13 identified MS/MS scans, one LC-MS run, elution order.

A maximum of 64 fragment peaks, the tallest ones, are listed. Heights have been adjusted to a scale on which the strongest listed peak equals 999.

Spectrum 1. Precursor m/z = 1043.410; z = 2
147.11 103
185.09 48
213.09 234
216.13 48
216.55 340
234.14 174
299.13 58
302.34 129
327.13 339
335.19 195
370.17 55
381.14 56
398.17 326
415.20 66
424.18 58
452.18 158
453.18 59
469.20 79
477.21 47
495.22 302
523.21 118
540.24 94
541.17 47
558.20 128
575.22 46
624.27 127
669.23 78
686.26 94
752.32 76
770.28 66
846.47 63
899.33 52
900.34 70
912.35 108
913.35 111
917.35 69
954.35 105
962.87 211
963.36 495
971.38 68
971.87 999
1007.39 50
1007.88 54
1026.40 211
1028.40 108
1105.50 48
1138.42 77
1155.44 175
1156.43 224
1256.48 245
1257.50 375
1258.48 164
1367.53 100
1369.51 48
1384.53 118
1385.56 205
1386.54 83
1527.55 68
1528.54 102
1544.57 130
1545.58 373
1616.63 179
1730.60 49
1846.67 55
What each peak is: 147.11 (y1 +K); 234.14 (y2 +S); 335.19 (y3 +T); 495.22 (y4 +C[+57.0215]); 624.27 (y5 +E); 752.32 (y6 +Q); 912.35 (y7 +C[+57.0215]); 1026.40 (y8 +N); 1155.44 (y9 +E); 1256.48 (y10 +T); 1384.53 (y11 +Q); 1544.57 (y12 +C[+57.0215]); 971.38 (y16++); 469.20 (b5); 540.24 (b6 +A); 216.13 (y2-H2O); 477.21 (y4-H2O); 1138.42 (y9-NH3); 1367.53 (y11-NH3); 1527.55 (y12-NH3); 452.18 (b5-NH3); 523.21 (b6-NH3); 327.13 (int. PDN); 398.17 (int. APDN); 558.20 (int. PDNAC[+57.0215]); 686.26 (int. PDNAC[+57.0215]Q); 913.35 (y7 M+1); 1257.50 (y10 M+1); 1528.54 (y12-NH3 M+1); 1545.58 (y12 M+1)
Best hit: AAPDNAC[+57.0215]QTENC[+57.0215]QEC[+57.0215]TSK selected as M+2 [near certain]
Modified residues: carbamidomethylation on C7, carbamidomethylation on C12 and carbamidomethylation on C15

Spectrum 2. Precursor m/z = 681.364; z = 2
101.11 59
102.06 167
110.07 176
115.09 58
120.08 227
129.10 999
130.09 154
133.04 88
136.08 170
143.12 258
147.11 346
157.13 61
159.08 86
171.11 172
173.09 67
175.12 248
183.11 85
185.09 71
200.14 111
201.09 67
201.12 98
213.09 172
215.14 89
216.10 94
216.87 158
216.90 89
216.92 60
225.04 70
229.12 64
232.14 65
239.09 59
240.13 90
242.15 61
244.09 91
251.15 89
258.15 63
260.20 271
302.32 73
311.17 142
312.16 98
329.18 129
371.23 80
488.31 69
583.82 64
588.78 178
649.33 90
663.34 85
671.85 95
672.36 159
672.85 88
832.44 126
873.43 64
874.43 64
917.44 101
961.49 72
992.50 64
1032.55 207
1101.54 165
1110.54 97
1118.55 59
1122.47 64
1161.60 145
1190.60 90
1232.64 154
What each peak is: 147.11 (y1 +K); 260.20 (y2 +L); 488.31 (y4 +VE); 832.44 (y7 +NTE); 1032.55 (y9 +SI); 1161.60 (y10 +E); 1232.64 (y11 +A); 200.14 (b2 +KA); 329.18 (b3 +E); 873.43 (b8); 1101.54 (b10 +VE); 129.10 (y1-H2O); 130.09 (y1-NH3); 371.23 (y3-H2O); 183.11 (b2-NH3); 311.17 (b3-H2O); 312.16 (b3-NH3); 101.11 (a1); 671.85 (precursor-H2O++); 672.36 (precursor-NH3++); 102.06 (Imm-E); 874.43 (b8 M+1)
Best hit: KAESINTEVELK selected as M+1 [very likely]
Modified residues: none

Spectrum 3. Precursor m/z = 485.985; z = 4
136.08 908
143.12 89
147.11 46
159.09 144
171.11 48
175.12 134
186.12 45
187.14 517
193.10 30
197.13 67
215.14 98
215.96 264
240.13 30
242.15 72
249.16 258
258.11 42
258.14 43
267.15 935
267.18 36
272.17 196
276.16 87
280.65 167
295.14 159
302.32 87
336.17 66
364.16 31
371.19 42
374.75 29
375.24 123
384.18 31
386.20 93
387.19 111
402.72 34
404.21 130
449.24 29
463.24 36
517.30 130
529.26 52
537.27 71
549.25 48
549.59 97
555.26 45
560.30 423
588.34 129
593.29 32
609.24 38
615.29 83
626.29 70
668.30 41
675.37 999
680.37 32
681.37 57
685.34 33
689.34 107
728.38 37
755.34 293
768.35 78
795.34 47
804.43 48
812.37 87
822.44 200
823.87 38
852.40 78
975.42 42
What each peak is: 175.12 (y1 +R); 463.24 (y3 +C[+57.0215]K); 560.30 (y4 +P); 280.65 (y4++); 689.34 (y5 +E); 852.40 (y6 +Y); 768.35 (y11++); 555.26 (y12+++ +Q); 626.29 (b9++); 336.17 (y5-H2O++); 823.87 (y12-NH3++); 249.16 (a2); 136.08 (Imm-Y); 159.09 (Imm-W)
Best hit: YLQDRPEWYEPC[+57.0215]KR selected as M+1 [near certain]
Modified residues: carbamidomethylation on C12

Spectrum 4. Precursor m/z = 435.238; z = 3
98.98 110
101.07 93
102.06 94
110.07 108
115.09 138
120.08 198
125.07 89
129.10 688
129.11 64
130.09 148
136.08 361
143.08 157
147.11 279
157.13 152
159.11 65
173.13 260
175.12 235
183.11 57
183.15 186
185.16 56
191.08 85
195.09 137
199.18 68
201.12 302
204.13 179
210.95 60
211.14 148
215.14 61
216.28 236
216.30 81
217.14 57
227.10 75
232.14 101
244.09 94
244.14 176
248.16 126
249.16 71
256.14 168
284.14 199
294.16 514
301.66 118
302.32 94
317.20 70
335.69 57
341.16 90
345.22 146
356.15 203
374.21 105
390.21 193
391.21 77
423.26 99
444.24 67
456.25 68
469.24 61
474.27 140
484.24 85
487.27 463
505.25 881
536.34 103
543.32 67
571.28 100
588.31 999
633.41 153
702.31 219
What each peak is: 175.12 (y1 +R); 232.14 (y2 +G); 345.22 (y3 +I); 474.27 (y4 +E); 588.31 (y5 +N); 195.09 (b2 +GH); 294.16 (b3 +V); 391.21 (b4 +P); 505.25 (b5 +N); 301.66 (b6++ +P); 456.25 (y4-H2O); 571.28 (y5-NH3); 102.06 (Imm-E); 110.07 (Imm-H); 129.11 (Imm-R)
Best hit: GHVPNPLNEIGR selected as M+1 [near certain]
Modified residues: none

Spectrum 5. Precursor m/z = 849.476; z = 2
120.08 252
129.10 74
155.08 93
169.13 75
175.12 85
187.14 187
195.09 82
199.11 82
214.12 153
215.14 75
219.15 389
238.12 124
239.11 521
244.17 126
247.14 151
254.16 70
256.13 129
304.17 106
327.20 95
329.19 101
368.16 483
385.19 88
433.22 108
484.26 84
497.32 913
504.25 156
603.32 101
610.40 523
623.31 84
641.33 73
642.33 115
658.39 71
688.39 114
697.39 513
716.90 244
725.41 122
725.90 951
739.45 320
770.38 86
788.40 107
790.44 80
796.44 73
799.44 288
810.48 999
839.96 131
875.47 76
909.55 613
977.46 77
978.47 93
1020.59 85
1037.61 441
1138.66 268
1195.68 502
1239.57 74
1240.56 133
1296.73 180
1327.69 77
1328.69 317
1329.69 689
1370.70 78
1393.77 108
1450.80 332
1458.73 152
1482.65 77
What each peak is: 244.17 (y2 +PK); 497.32 (y4 +PR); 610.40 (y5 +L); 739.45 (y6 +E); 810.48 (y7 +A); 909.55 (y8 +V); 1037.61 (y9 +Q); 1138.66 (y10 +T); 1195.68 (y11 +G); 1296.73 (y12 +T); 1393.77 (y13 +P); 697.39 (y13++); 1450.80 (y14 +G); 725.90 (y14++); 799.44 (y15++ +F); 247.14 (b2 +VF); 304.17 (b3 +G); 788.40 (b8); 129.10 (y1-H2O); 1020.59 (y9-NH3); 688.39 (y13-H2O++); 716.90 (y14-H2O++); 790.44 (y15-H2O++); 484.26 (b5-H2O); 642.33 (b7-H2O); 770.38 (b8-H2O); 219.15 (a2); 839.96 (precursor-H2O++); 155.08 (int. GP); 199.11 (int. PT); 238.12 (int. GPT-H2O); 254.16 (int. PR); 256.13 (int. GPT); 120.08 (Imm-F)
Best hit: VFGPTGTQVAELPRPK selected as M+1 [near certain]
Modified residues: none

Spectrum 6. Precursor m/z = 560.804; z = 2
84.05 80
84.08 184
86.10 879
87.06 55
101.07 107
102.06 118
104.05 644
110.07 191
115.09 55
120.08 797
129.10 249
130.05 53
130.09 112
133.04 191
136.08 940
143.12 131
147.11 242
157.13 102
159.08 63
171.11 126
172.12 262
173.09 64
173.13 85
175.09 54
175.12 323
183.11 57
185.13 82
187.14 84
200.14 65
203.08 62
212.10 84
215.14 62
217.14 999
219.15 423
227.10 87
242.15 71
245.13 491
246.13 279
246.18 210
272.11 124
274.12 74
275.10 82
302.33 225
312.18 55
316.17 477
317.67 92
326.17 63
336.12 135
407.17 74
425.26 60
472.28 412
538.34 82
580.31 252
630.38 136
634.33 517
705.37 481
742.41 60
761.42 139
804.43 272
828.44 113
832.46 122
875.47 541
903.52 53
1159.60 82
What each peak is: 175.12 (y1 +R); 634.33 (y5); 317.67 (y5++); 705.37 (y6 +A); 804.43 (y7 +V); 875.47 (y8 +A); 245.13 (b2 +ML); 316.17 (b3 +A); 217.14 (a2); 143.12 (int. AV-CO); 157.13 (int. LA-CO); 171.11 (int. AV); 185.13 (int. LA); 212.10 (int. PN); 242.15 (int. AVA); 86.10 (Imm-L/I); 87.06 (Imm-N); 104.05 (Imm-M); 120.08 (Imm-F)
Best hit: MLAVAPNFTR selected as M+1 [near certain]
Modified residues: none

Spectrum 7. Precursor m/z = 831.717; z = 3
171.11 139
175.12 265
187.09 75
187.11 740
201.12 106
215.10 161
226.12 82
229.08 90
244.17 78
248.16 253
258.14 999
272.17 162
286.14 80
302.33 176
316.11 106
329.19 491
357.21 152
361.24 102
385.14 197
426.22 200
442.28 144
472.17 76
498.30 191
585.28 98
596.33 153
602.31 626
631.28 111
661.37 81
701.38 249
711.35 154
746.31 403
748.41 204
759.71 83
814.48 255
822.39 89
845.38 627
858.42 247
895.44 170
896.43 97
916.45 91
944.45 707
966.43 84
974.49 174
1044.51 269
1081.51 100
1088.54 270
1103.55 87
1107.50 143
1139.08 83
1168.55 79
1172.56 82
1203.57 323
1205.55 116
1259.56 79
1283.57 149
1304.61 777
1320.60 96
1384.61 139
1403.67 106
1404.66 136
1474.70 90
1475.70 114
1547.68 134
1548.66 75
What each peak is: 248.16 (y2 +TK); 361.24 (y3 +I); 498.30 (y4 +H); 661.37 (y5 +Y); 748.41 (y6 +S); 895.44 (y7 +M[+15.9949]); 1081.51 (y8 +W); 1168.55 (y9 +S); 1283.57 (y10 +D); 1384.61 (y11 +T); 1547.68 (y12 +Y); 631.28 (b6); 746.31 (b7 +D); 845.38 (b8 +V); 944.45 (b9 +V); 1107.50 (b10 +Y); 286.14 (int. EGV)
Best hit: KGC[+57.0215]EGVDVVYTDSWM[+15.9949]SYHITK selected as M+2 [near certain]
Modified residues: carbamidomethylation on C3 and oxidation on M15

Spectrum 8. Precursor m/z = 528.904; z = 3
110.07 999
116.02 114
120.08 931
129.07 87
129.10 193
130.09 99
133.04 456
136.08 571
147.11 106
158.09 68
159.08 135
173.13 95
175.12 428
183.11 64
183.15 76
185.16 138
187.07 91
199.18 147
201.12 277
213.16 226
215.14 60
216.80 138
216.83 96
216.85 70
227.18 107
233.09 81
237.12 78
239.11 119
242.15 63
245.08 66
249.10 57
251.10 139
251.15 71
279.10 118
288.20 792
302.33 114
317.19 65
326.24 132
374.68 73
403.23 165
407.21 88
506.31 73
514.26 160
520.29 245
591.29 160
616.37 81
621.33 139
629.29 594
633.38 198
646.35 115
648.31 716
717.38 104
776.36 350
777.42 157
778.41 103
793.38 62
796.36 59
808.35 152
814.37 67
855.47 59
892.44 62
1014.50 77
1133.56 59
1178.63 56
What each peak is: 175.12 (y1 +R); 288.20 (y2 +I); 403.23 (y3 +D); 591.29 (y5 +GM); 648.31 (y6 +G); 808.35 (y7 +C[+57.0215]); 514.26 (b4); 629.29 (b5 +D); 776.36 (b6 +F); 158.09 (y1-NH3); 201.12 (a2); 245.08 (int. ED); 120.08 (Imm-F); 133.04 (Imm-C(cam))
Best hit: DLREDFC[+57.0215]GGMDIR selected as M+1 [near certain]
Modified residues: carbamidomethylation on C7

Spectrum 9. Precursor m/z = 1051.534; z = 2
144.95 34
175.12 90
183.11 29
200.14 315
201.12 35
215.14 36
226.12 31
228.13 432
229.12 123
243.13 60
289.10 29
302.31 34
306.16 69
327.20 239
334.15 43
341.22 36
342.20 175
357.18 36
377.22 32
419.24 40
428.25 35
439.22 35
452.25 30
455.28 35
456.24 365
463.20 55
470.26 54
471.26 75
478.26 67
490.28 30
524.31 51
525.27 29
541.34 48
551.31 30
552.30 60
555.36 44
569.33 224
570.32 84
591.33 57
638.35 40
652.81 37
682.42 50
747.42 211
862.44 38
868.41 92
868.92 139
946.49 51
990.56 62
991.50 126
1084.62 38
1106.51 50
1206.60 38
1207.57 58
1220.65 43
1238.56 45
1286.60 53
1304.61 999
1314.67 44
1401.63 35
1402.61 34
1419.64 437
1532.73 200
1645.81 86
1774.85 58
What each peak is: 175.12 (y1 +R); 306.16 (y2 +M); 419.24 (y3 +L); 490.28 (y4 +A); 591.33 (y5 +T); 747.42 (y7 +GV); 862.44 (y8 +D); 1106.51 (y10 +DE); 1207.57 (y11 +T); 1304.61 (y12 +P); 652.81 (y12++); 1419.64 (y13 +D); 1532.73 (y14 +L); 1645.81 (y15 +L); 1774.85 (y16 +E); 228.13 (b2 +NI); 327.20 (b3 +V); 456.24 (b4 +E); 569.33 (b5 +L); 682.42 (b6 +L); 1286.60 (y12-H2O); 1401.63 (y13-H2O); 1402.61 (y13-NH3); 439.22 (b4-NH3); 551.31 (b5-H2O); 552.30 (b5-NH3); 200.14 (a2); 428.25 (a4); 541.34 (a5); 183.11 (int. VT-H2O); 201.12 (int. VT); 215.14 (int. EL-CO); 229.12 (int. VE); 243.13 (int. EL); 342.20 (int. IVE); 455.28 (int. IVEL)
Best hit: NIVELLDPTDEDGVTALMR selected as M+1 [near certain]
Modified residues: none

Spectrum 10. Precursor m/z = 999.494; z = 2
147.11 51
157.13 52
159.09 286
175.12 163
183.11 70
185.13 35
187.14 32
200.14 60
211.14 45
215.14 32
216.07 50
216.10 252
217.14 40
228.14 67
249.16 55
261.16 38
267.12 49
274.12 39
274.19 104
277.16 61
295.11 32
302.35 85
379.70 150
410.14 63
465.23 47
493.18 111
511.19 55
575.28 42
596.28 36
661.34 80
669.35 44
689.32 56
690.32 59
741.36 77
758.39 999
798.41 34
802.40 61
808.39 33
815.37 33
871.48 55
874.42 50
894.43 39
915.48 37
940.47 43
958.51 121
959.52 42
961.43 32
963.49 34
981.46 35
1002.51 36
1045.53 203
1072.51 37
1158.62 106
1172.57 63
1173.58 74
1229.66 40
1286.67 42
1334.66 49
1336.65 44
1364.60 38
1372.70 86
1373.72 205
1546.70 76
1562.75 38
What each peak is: 175.12 (y1 +R); 274.19 (y2 +V); 575.28 (y5 +GED); 689.32 (y6 +N); 802.40 (y7 +L); 915.48 (y8 +I); 1172.57 (y10 +QE); 1372.70 (y12 +SI); 295.11 (b2 +M[+15.9949]F); 410.14 (b3 +D); 511.19 (b4 +T); 493.18 (b4-H2O); 267.12 (a2); 690.32 (y6 M+1); 1173.58 (y10 M+1)
Best hit: M[+15.9949]FDTISIQEILNGEDVR selected as M+2 [near certain]
Modified residues: oxidation on M1

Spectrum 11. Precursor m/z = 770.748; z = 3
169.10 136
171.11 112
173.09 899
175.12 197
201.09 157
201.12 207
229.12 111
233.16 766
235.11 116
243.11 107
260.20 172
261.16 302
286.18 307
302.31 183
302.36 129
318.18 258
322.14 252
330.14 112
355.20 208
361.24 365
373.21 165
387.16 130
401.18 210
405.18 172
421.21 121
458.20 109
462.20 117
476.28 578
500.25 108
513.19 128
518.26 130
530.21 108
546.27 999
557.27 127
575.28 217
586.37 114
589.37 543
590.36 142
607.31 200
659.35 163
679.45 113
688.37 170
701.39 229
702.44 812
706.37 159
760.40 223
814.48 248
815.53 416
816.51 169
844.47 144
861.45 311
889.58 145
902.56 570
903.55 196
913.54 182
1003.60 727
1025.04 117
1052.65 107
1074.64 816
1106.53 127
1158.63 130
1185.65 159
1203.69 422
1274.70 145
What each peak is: 260.20 (y2 +LK); 361.24 (y3 +T); 476.28 (y4 +D); 702.44 (y6 +LL); 815.53 (y7 +L); 902.56 (y8 +S); 1003.60 (y9 +T); 1074.64 (y10 +A); 1203.69 (y11 +E); 173.09 (b2 +TA); 286.18 (b3 +L); 373.21 (b4 +S); 607.31 (b6 +YA); 706.37 (b7 +V); 355.20 (b4-H2O); 518.26 (b5-H2O); 688.37 (b7-H2O); 171.11 (int. AV); 201.09 (int. AE); 201.12 (int. LS); 229.12 (int. LD); 235.11 (int. YA); 243.11 (int. AGN); 322.14 (int. SYA); 330.14 (int. SAGN); 421.21 (int. SYAV)
Best hit: TALSYAVSAGNAEATSLLLDTLK selected as M+1 [near certain]
Modified residues: none

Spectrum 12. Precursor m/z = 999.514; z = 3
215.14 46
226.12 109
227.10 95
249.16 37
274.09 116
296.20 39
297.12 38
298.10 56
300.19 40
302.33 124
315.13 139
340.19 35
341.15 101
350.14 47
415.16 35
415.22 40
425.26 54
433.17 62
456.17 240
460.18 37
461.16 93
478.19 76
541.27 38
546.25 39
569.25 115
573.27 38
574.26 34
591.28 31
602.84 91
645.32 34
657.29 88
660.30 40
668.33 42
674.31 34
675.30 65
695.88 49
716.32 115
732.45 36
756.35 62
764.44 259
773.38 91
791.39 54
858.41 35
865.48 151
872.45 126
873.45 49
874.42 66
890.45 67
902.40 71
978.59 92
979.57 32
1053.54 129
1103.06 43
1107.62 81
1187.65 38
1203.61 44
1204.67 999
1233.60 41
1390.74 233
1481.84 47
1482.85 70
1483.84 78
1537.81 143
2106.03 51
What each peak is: 425.26 (y3 +HLR); 764.44 (y6 +PLE); 865.48 (y7 +T); 978.59 (y8 +L); 1107.62 (y9 +E); 1204.67 (y10 +P); 602.84 (y10++); 1390.74 (y11 +W); 695.88 (y11++); 1537.81 (y12 +F); 2106.03 (y17); 1053.54 (y17++); 1103.06 (y18++ +V); 315.13 (b3 +QGE); 478.19 (b4 +Y); 591.28 (b5 +I); 791.39 (b7 +TV); 890.45 (b8 +V); 1187.65 (y10-NH3); 297.12 (b3-H2O); 298.10 (b3-NH3); 460.18 (b4-H2O); 461.16 (b4-NH3); 573.27 (b5-H2O); 574.26 (b5-NH3); 674.31 (b6-H2O); 675.30 (b6-NH3); 773.38 (b7-H2O); 872.45 (b8-H2O); 873.45 (b8-NH3); 215.14 (int. IT); 226.12 (int. PQ); 227.10 (int. PE); 296.20 (int. VVP); 300.19 (int. TVV); 341.15 (int. PQD); 350.14 (int. GEY); 456.17 (int. PQDD); 569.25 (int. PQDDI); 716.32 (int. PQDDIF)
Best hit: QGEYITVVPQDDIFWPELTPLEHLR selected as M+1 [near certain]
Modified residues: none

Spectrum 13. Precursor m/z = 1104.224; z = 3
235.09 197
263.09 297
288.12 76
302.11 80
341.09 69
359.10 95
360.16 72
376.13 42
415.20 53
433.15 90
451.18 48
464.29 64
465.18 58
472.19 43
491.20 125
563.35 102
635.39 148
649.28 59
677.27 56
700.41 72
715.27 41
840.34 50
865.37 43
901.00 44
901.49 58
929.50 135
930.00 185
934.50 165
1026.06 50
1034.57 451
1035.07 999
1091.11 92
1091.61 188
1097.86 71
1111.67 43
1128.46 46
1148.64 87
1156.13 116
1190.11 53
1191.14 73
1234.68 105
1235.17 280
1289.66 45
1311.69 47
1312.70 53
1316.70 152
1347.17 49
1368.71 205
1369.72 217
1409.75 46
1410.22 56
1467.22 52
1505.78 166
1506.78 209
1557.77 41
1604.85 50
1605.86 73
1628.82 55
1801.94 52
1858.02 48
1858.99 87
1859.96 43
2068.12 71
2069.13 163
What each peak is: 635.39 (y5); 934.50 (y8 +PSD); 1148.64 (y10 +LT); 1311.69 (y11 +Y); 1368.71 (y12 +G); 1505.78 (y13 +H); 1604.85 (y14 +V); 901.00 (y16++ +PV); 929.50 (y17++ +G); 2068.12 (y19 +PI); 1034.57 (y19++); 1091.11 (y20++ +I); 1191.14 (y22++ +AE); 1234.68 (y23++ +S); 263.09 (b2 +MM); 491.20 (b4 +ID); 677.27 (b5 +W); 840.34 (b6 +Y); 1467.22 (b26++); 1026.06 (y19-NH3++); 235.09 (a2); 288.12 (int. SAE); 360.16 (int. MID); 415.20 (int. IDW); 451.18 (int. YSAE); 464.29 (int. PIGPV); 465.18 (int. DWY); 563.35 (int. PIGPVV); 930.00 (y17++ M+1); 1035.07 (y19++ M+1); 1091.61 (y20++ M+1); 1312.70 (y11 M+1); 1369.72 (y12 M+1); 1506.78 (y13 M+1); 1605.86 (y14 M+1); 2069.13 (y19 M+1)
Best hit: MMIDWYSAEIPIGPVVHGYLTPSDIFISR selected as M+3 [near certain]
Modified residues: none

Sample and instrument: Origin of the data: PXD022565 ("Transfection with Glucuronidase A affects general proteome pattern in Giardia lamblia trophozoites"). The specimen is from Giardia duodenalis assemblage B. The sample: strain: WBC6; material: trophozoites; genotype: wild type (untransfected); medium: modified TYI-S-33. The protein sample was treated with trypsin for digestion. Fragmentation: HCD; instrument: Q Exactive HF.